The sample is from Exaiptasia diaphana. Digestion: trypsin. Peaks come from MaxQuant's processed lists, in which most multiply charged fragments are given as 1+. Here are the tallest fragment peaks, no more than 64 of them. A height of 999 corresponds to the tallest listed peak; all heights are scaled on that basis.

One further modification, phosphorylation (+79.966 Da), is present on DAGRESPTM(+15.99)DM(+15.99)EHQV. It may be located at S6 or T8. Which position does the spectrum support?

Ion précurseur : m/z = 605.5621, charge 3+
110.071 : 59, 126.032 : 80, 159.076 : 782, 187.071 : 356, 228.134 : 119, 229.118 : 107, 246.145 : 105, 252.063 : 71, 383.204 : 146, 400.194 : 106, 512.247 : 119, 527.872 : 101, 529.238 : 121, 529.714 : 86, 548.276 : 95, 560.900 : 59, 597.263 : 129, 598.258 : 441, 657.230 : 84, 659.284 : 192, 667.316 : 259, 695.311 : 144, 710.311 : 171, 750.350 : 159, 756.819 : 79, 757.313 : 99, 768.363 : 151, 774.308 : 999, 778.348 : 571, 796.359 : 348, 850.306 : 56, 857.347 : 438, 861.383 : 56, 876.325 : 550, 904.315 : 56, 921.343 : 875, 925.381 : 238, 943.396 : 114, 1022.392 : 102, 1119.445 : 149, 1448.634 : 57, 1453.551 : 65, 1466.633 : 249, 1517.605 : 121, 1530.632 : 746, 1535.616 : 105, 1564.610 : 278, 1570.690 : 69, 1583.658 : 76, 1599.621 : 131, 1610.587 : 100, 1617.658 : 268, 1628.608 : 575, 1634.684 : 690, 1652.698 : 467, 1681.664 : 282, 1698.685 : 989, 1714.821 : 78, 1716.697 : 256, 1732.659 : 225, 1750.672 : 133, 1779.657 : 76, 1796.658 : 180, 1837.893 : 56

Modified at S6: DAGRES(+79.97)PTM(+15.99)DM(+15.99)EHQV. Looking at y8 at 1022.392 and y9 at 1119.445, the match is with S6, not with T8.

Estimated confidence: high
Interpreted peaks:
y2	246.145
y3	383.204
y4	512.247
y5	659.284
y6	774.308
y7	921.343
y8	1022.392
y9	1119.445
y13	1628.608
b2	187.071
b4	400.194
b5	529.238
y2-18	228.134
y2-17	229.118
y6-64	710.311
y7-64	857.347
y7-17	904.315
y13-98	1530.632
y13-64	1564.610
y13-18	1610.587
b6-98	598.258
b7-98	695.311
b8-98	796.359
b8-18	876.325
b9-98	943.396
b10-98^2	529.714
b14-98	1599.621
a2	159.076
imm. H	110.071